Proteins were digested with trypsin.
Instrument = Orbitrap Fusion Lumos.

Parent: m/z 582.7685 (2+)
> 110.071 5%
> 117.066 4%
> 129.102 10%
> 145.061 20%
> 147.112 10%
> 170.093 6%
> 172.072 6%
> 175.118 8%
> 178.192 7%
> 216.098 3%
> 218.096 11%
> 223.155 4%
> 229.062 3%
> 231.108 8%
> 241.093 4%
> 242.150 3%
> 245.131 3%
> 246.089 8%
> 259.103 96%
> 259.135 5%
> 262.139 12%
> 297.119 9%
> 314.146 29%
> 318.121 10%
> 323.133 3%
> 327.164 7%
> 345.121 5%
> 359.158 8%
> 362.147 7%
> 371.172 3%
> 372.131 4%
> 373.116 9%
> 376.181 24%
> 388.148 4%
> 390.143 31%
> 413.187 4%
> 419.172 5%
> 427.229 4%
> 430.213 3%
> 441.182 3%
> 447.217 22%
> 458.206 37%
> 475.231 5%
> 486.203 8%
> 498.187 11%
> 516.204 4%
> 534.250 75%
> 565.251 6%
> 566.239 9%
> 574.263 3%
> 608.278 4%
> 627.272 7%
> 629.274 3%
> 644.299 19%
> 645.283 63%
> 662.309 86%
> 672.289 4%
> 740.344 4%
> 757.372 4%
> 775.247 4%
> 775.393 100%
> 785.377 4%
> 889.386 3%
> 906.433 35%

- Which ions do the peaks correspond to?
  147.112  y1
262.139  y2
376.181  y3
447.217  y4
534.250  y5
662.309  y6
775.393  y7
906.433  y8
145.061  b2
259.103  b3
390.143  b4
129.102  y1-H2O
359.158  y3-NH3
644.299  y6-H2O
645.283  y6-NH3
241.093  b3-H2O
372.131  b4-H2O
373.116  b4-NH3
486.203  b5-NH3
117.066  a2
231.108  a3
362.147  a4
172.072  int(GN)
216.098  int(QS)
218.096  int(NM-CO)
242.150  int(IQ)
245.131  int(MI)
246.089  int(NM)
388.148  int(SAND)

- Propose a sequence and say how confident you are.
  SGNMIQSANDK (confidence 99%)

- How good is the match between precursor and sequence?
  The computed m/z is 582.7693; the error is therefore -1.4 ppm.